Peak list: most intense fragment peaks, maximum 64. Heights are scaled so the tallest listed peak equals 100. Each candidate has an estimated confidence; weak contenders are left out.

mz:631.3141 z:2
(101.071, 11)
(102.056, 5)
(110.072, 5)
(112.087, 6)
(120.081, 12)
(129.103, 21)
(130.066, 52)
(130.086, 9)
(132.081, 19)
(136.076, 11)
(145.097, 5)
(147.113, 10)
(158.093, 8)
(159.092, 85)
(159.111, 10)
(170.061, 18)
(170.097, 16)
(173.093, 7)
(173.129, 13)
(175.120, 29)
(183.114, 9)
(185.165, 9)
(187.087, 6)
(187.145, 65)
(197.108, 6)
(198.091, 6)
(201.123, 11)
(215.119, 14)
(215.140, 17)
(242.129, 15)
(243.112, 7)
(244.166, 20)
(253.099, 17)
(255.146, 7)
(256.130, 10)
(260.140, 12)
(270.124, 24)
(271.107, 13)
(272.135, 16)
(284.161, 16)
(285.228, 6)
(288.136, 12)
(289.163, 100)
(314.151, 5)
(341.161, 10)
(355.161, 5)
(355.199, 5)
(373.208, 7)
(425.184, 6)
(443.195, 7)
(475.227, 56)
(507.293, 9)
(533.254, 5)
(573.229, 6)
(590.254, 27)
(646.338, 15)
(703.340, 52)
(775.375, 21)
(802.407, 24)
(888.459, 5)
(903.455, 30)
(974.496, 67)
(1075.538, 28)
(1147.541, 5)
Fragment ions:
m/z 112.09: imm R-NH3
m/z 145.10: internal-TA-CO
m/z 158.09: y1-NH3
m/z 159.09: imm W
m/z 173.09: internal-TA
m/z 173.13: internal-TV-CO
m/z 175.12: y1
m/z 183.11: internal-TV-H2O
m/z 201.12: internal-TV
m/z 260.14: a2
m/z 270.12: b2-H2O
m/z 272.14: y2-NH3
m/z 288.14: b2
m/z 289.16: y2
m/z 341.16: b3-H2O
m/z 373.21: internal-TATV
m/z 475.23: y4
m/z 573.23: y5-NH3
m/z 590.25: y5
m/z 703.34: y6
m/z 802.41: y7
m/z 903.46: y8
m/z 974.50: y9
m/z 1075.54: y10
Peptide: WTATVIDADNR
Reliability: almost certain
Modifications: none | Elemental formula: C54H84N16O19 | Theoretical neutral mass: 1260.6099 Da | Matched intensity: 55% | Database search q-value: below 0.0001 | Precursor neutral mass: 1260.614 Da | Order not fixed by the main ion series: A8-D9

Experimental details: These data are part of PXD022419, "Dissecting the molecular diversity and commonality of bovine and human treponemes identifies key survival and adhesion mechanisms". Recorded for this sample: material: cell pellet. Proteins were digested with trypsin. Instrument | Q Exactive.